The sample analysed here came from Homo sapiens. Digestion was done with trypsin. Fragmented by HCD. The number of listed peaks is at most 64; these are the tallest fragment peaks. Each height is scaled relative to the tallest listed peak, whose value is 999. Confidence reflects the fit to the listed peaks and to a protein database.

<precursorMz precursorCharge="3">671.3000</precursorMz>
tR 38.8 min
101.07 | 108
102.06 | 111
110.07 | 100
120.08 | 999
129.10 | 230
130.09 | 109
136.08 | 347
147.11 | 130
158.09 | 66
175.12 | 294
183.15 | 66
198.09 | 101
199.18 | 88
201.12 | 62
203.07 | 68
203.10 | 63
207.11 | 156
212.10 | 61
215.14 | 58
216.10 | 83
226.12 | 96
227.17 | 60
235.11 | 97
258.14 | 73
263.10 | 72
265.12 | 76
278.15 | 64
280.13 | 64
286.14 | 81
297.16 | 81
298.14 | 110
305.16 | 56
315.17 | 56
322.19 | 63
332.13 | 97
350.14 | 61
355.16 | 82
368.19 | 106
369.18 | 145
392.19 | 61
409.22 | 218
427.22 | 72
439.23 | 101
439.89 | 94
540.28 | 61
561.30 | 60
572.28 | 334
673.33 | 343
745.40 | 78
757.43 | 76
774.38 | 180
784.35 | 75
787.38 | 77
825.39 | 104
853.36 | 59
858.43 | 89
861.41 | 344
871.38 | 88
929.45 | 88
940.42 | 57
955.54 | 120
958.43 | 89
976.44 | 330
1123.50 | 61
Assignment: QSVAATEDSFDSTTYSFR (prob. 99%)
PTMs: none | Precursor mass error: -1.2 ppm | Intensity explained: 70% | Backbone bonds with an ion: 11 of 17 | Protein: E3 ubiquitin-protein ligase ZNRF4 (ZNRF4, Q8WWF5) | Protein positions: 353-370 | Protein's organism: Homo sapiens | Measured neutral mass: 2010.878 Da | Stretches of unproven order: Q1-S2, A4-S9
Peak labels:
mz,ion
175.12,y_1
322.19,y_2
409.22,y_3
572.28,y_4
673.33,y_5
774.38,y_6
861.41,y_7
976.44,y_8
1123.50,y_9
216.10,b_2
315.17,b_3
158.09,y_1-NH3
305.16,y_2-NH3
392.19,y_3-NH3
958.43,y_8-H2O
198.09,b_2-H2O
297.16,b_3-H2O
298.14,b_3-NH3
368.19,b_4-H2O
369.18,b_4-NH3
439.23,b_5-H2O
540.28,b_6-H2O
784.35,b_8-H2O
871.38,b_9-H2O
101.07,a_1
203.07,int. DS
203.10,int. TT
207.11,int. SF-CO
235.11,int. SF
263.10,int. FD
265.12,int. TY
332.13,int. DSF-H2O
350.14,int. DSF
102.06,immonium E
120.08,immonium F
136.08,immonium Y